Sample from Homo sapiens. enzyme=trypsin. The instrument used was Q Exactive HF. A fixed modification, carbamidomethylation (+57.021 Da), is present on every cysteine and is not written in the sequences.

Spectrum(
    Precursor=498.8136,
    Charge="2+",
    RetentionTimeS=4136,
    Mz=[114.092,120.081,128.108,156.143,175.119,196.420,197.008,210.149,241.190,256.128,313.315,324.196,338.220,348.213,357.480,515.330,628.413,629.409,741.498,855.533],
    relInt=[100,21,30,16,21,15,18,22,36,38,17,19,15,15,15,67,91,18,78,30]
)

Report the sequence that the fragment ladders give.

The precursor sits at m/z 498.8136 with charge 2+, so the neutral mass is 995.613 Da.

Start at 19.018 (water plus a proton) and follow the y series from the C-terminus:
y1 175.119: +156.101 = R
y? 515.330: +340.211 = residues left unassigned
y? 628.413: +113.083 = L/I
y? 741.498: +113.085 = L/I
y? 855.533: +114.035 = N
Mass difference, last y ion to MH+: 141.09 = V with the terminal +42.01

Result: (+42.01)-VNLL(340.211 Da)R, incomplete where a mass is shown. L = Leu or Ile.

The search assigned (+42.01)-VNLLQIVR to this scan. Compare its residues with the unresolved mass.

QIV weighs 340.211, for the gap of 340.211.
Total: 995.613 Da calculated, 995.613 Da from the precursor.

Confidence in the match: 0.99
Ion assignments: a1 at 114.092 | y1 at 175.119 | b2 at 256.128 | y4 at 515.330 | y5 at 628.413 | y6 at 741.498 | y7 at 855.533